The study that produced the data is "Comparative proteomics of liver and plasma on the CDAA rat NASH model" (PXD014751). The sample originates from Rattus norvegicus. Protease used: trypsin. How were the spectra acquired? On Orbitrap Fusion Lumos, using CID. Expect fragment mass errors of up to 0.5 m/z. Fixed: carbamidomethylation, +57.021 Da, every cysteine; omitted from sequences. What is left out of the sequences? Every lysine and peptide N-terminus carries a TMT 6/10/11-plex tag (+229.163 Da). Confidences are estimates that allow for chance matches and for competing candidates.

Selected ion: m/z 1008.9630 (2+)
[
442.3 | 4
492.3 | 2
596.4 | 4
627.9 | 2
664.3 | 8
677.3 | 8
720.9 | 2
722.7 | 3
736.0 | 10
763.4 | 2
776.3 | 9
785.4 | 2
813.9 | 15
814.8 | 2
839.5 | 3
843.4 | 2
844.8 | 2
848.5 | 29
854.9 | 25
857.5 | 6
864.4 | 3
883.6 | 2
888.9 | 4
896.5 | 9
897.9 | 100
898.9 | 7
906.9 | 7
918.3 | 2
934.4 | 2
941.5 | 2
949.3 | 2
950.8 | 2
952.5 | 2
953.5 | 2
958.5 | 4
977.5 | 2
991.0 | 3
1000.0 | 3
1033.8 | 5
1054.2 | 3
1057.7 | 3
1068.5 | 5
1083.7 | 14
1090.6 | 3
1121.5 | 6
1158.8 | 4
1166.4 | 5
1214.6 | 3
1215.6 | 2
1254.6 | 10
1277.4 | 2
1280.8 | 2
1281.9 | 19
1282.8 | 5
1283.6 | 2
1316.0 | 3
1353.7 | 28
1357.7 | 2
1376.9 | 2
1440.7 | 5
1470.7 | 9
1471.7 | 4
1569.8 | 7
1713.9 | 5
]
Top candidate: VYCMLGDGEVSEGSVW (99%)
Elemental formula: C85[13C]4H134N19[15N]O29S2
Bond coverage: 8 of 15
Protein: Transketolase (Tkt, P50137)
Measured neutral mass: 2015.911 Da
Specificity: one end was not made by the enzyme
Order not fixed by the main ion series: V1-Y2, C3-L5, G6-D7, G8-E9, G13-S14, V15-W16
Interpreted peaks: {"b_2+": 492.3, "y_6+": 664.3, "y_7+": 763.4, "b_5+": 896.5, "precursor-H2O++": 1000.0, "b_7+": 1068.5, "y_11+": 1121.5, "b_9+": 1254.6, "b_10+": 1353.7, "b_11+": 1440.7, "b_12+": 1569.8, "b_14+": 1713.9}